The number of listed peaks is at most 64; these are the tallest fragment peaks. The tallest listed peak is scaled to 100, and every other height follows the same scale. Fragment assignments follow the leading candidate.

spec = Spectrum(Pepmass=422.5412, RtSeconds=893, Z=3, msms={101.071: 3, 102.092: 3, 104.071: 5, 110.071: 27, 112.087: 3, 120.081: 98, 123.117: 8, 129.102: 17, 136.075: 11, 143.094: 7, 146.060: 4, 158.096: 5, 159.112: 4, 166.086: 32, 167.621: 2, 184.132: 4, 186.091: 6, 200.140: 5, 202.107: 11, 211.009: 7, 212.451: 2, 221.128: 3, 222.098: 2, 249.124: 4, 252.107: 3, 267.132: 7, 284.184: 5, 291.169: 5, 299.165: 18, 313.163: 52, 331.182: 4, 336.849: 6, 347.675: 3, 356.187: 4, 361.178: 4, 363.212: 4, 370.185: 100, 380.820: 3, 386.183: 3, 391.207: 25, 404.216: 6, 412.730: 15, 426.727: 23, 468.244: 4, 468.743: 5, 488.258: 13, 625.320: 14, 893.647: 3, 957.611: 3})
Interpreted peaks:
  166.09 y1
  267.13 y2
  391.21 b3
  488.26 b4
  625.32 b5
  313.16 b5 2+
  370.19 b6 2+
  426.73 b7 2+
  249.12 y2-H2O
  361.18 b6-H2O 2+
  363.21 a3
  252.11 HN internal
  110.07 immonium H
  112.09 immonium R-NH3
  120.08 immonium F
  136.08 immonium Y
ID: RAYPHNLM(+15.99)TF
Reliability: secure, 99%
Modifications: oxidation on M8
Monoisotopic mass: 1264.6023 Da
Matched intensity: 69%
Backbone bonds with an ion: 7 of 9
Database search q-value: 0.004
Protein: Translocating chain-associated membrane protein 1 (TRAM1, Q15629)
Protein positions: 154-163
Observed mass: 1264.602 Da
Residues whose order the peaks leave open: R1-Y3

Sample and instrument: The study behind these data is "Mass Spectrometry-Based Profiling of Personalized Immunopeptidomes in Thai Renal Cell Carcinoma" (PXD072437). In terms of species, the sample is from Homo sapiens. The sample: material: kidney tumour tissue; clinical group: renal cell carcinoma; extract: HLA class I immunopeptides (W6/32 immunoprecipitation); fraction: 4. No protease was used to prepare these peptides. Instrument used: Q Exactive HF.